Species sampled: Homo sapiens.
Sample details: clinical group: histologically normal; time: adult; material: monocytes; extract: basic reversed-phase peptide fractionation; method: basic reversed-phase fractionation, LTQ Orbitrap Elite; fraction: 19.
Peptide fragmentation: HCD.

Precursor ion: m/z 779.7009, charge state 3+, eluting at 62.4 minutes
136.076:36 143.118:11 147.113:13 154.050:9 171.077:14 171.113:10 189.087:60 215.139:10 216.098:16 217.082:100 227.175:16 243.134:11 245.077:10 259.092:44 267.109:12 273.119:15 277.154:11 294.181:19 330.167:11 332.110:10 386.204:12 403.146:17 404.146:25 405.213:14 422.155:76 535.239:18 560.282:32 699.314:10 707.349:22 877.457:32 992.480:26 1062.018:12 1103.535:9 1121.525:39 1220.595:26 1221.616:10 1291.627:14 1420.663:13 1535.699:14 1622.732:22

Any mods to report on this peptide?
None.

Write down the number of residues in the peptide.
21 residues long.

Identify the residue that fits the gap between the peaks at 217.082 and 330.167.
Peak-to-peak difference 113.085; matches leucine or isoleucine (L/I), residue mass 113.084.

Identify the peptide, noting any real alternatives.
SELGSQLSDEAVEDGLFHEFK
Conf.: confident, 99%

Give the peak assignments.
int LG-CO 143.118, y1 147.113, int LG 171.113, a2 189.087, int EL-CO 215.139, int SQ 216.098, b2 217.082, int EL 243.134, int DE 245.077, int HE 267.109, int GSQ 273.119, y2-NH3 277.154, y2 294.181, b3 330.167, int SDE 332.110, int LGSQ 386.204, int SDEA 403.146, y3-H2O 405.213, y4 560.282, y5 707.349, y7 877.457, y8 992.480, y9 1121.525, y10 1220.595, y11 1291.627, y12 1420.663, y13 1535.699, y14 1622.732

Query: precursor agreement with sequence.
By calculation the m/z is 779.7009, which means an error of 0.0 ppm.

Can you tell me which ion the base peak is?
m/z 217.082 = b2; the first 2 residues (SE), charge 1+.

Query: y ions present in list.
y1, y2, y4, y5, y7, y8, y9, y10, y11, y12, y13 and y14.